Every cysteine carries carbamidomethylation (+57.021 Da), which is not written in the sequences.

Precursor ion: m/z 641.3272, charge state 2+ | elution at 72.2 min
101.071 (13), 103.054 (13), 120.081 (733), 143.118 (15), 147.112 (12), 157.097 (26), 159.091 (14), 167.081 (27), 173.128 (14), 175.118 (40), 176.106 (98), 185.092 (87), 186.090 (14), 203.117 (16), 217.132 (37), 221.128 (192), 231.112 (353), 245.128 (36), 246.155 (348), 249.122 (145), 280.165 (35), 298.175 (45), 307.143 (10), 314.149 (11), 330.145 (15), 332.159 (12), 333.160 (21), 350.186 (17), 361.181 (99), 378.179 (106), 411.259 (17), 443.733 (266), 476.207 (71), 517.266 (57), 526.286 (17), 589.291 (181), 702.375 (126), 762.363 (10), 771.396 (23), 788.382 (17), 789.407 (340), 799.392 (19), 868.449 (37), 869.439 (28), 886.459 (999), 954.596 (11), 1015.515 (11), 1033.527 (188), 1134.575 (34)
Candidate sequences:
1. FTFPSILDDAR, 99%
Modified residues: none | Calculated monoisotopic mass: 1280.6401 Da | Precursor error: -0.2 ppm | Share of listed intensity explained: 93% | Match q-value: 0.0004 | Termini: one end was not made by the enzyme
Peak labels: 175.12 [y1], 246.16 [y2], 361.18 [y3], 476.21 [y4], 589.29 [y5], 702.38 [y6], 789.41 [y7], 886.46 [y8], 443.73 [y8++], 1033.53 [y9], 517.27 [y9++], 1134.58 [y10], 249.12 [b2], 771.40 [y7-H2O], 868.45 [y8-H2O], 869.44 [y8-NH3], 1015.52 [y9-H2O], 231.11 [b2-H2O], 378.18 [b3-H2O], 221.13 [a2], 157.10 [internal PS-CO], 167.08 [internal PS-H2O], 185.09 [internal PS], 217.13 [internal FP-CO], 245.13 [internal FP], 280.17 [internal PSI-H2O], 298.18 [internal PSI], 314.15 [internal FPS-H2O], 332.16 [internal FPS], 411.26 [internal PSIL], 526.29 [internal PSILD], 120.08 [imm F]

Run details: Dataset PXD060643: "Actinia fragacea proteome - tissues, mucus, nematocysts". Sampled organism(s): Actinia fragacea. Sample conditions: material: nematocysts; extract: SDT buffer protein extract, trypsin digest. Cleavage enzyme: trypsin. Spectrometer: Q Exactive HF.